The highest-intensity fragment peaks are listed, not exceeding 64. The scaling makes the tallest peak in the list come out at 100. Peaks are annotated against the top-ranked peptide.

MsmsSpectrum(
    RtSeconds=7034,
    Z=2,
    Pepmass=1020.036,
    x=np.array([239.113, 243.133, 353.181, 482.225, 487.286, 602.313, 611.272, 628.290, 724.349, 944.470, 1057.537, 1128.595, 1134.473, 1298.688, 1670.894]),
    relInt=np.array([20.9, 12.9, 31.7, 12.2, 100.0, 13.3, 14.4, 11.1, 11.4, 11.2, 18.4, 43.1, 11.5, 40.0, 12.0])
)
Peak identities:
- b2-H2O, 239.113
- internal LE, 243.133
- b3-NH3, 353.181
- b4-NH3, 482.225
- y5, 487.286
- y6, 602.313
- b5-NH3, 611.272
- b5, 628.290
- b6-NH3, 724.349
- y9, 944.470
- y10, 1057.537
- y11, 1128.595
- y13, 1298.688
Top candidate: QQLEELGLALNEVDPTAAK
Confidence: probable
Competing matches: none found
Formula: C88H147N23O32
Explained intensity: 94%
Backbone bonds with an ion: 7 of 18
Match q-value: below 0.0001
Protein: Uncharacterized protein (CHLRE_11g479250v5, A0A2K3D8J9)
Residues whose order the peaks leave open: Q1-E5, G7-L8, N11-V13, P15-K19

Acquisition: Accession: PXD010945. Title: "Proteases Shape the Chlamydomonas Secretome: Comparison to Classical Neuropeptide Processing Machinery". Organism: Chlamydomonas reinhardtii. The sample: material: soluble secretome of mating gametes; extract: SDS-PAGE gel slice, tryptic digest. Protein cleavage by trypsin. Acquisition was done on Orbitrap Fusion.